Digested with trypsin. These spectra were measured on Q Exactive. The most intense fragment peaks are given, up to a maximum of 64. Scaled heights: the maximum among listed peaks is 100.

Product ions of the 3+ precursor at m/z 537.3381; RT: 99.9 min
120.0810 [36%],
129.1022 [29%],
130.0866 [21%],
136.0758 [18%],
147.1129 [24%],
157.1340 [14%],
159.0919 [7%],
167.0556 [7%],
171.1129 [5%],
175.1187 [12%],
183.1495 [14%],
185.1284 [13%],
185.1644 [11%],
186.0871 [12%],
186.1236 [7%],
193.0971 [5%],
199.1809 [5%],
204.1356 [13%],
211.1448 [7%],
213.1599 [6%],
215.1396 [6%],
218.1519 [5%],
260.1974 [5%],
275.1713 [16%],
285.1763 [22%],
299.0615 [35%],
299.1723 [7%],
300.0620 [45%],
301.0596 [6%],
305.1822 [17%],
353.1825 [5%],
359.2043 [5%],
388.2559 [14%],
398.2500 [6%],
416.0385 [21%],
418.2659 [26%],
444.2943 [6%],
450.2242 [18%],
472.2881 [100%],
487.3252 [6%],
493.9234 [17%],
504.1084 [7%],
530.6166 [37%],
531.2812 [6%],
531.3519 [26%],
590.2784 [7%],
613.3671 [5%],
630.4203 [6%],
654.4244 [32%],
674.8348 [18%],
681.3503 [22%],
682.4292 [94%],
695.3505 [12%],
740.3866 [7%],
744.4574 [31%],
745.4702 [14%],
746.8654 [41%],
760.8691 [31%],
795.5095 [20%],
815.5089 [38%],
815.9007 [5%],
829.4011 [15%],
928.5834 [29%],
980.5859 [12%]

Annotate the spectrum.
| m/z | ion |
|---|---|
| 472.2881 | b4 |
| 682.4292 | b6 |
| 815.5089 | y8 |
| 744.4574 | y7 |
| 928.5834 | y9 |
| 129.1022 | y1-H2O |
| 531.3519 | y5 |
| 418.2659 | y4 |
| 147.1129 | y1 |
| 285.1763 | b5++ |
| 130.0866 | y1-NH3 |
| 795.5095 | b7 |
| 305.1822 | y3 |
| 183.1495 | internal IP-CO |
| 157.1340 | internal LA-CO |
| 185.1284 | internal LA |
| 980.5859 | b9 |
| 186.0871 | internal AN |
| 185.1644 | internal VL-CO |
| 211.1448 | internal IP |
| 299.1723 | internal LAN |
| 630.4203 | y6 |
| 215.1396 | internal TI |
| 444.2943 | a4 |
| 213.1599 | internal VL |
| 359.2043 | b3 |
| 218.1519 | y2 |

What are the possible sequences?
RTTIPILANVLLSAK, 99%

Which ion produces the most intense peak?
m/z: 472.2881 | Ion: b4 | Description: the first 4 residues (RTTI), charge 1+

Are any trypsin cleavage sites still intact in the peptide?
Cleavage was missed after R1, for a total of 1.

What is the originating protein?
Beta sliding clamp (F7D13_08615, A0ABX6EIX3, Methylocystis rosea), residues 24 to 38 (not unique: other genes encoding it, 1).